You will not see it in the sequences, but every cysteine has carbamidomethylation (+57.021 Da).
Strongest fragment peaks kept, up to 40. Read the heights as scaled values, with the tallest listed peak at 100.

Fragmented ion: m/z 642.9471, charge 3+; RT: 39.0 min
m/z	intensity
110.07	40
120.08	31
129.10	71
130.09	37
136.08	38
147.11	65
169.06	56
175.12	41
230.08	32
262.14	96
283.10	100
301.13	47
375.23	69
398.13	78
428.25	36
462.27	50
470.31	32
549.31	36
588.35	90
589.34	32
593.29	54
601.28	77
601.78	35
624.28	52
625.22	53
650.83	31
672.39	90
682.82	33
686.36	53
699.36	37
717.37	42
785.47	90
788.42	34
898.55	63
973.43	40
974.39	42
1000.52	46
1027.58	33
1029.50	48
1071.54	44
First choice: EGNDFYHEM(ox)AEGGVLDK
P(correct): 99%
Lower-ranked matches: nothing close
Monoisotopic mass: 1925.8102 Da | Explained intensity: 52%
Annotation: 110.07 Imm-H | 120.08 Imm-F | 129.10 y1-H2O | 130.09 y1-NH3 | 136.08 Imm-Y | 147.11 y1 | 169.06 b2-H2O | 230.08 ND internal | 262.14 y2 | 283.10 b3-H2O | 301.13 YH internal | 375.23 y3 | 398.13 b4-H2O | 588.35 y6 | 601.28 y11^2 | 682.82 y12^2 | 699.36 y7-H2O | 717.37 y7 | 788.42 y8

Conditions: The sample: organism: Paraescarpia echinospica with endosymbiont; material: trophosome; setting: deep-sea cold seep. The peptides result from digestion with trypsin. Spectrometer: LTQ Orbitrap.